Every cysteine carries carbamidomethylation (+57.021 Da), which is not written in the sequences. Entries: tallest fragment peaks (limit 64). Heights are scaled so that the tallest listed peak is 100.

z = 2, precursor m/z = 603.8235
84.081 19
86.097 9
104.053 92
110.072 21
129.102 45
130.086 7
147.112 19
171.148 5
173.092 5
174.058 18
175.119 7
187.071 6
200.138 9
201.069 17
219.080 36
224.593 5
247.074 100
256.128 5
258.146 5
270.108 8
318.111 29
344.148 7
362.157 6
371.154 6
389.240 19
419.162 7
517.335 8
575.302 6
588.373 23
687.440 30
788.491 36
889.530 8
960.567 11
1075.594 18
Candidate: MDATTVAKLEK (0.99)
Molecular formula: C51H91N13O18S | Calculated mass: 1205.6326 Da | Explained intensity: 83% | Bonds covered: 9 of 10 | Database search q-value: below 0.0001 | Precursor neutral mass: 1205.632 Da | Residues whose order the peaks leave open: L9-E10
Annotated peaks: {"147.11": "y1", "389.24": "y3", "517.34": "y4", "588.37": "y5", "687.44": "y6", "788.49": "y7", "889.53": "y8", "960.57": "y9", "1075.59": "y10", "247.07": "b2", "318.11": "b3", "419.16": "b4", "129.10": "y1-H2O", "130.09": "y1-NH3", "258.15": "y2-H2O", "219.08": "a2", "173.09": "internal AT", "187.07": "internal DA", "200.14": "internal AK", "84.08": "immonium K-NH3", "86.10": "immonium L/I", "104.05": "immonium M"}

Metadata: The analysed material came from Caulobacter vibrioides. The sample: strain: NA1000 derivative; material: cells; extract: anti-FLAG co-immunoprecipitation after formaldehyde crosslinking. Digestion protease: trypsin. How were the spectra acquired? On Q Exactive Plus, using HCD.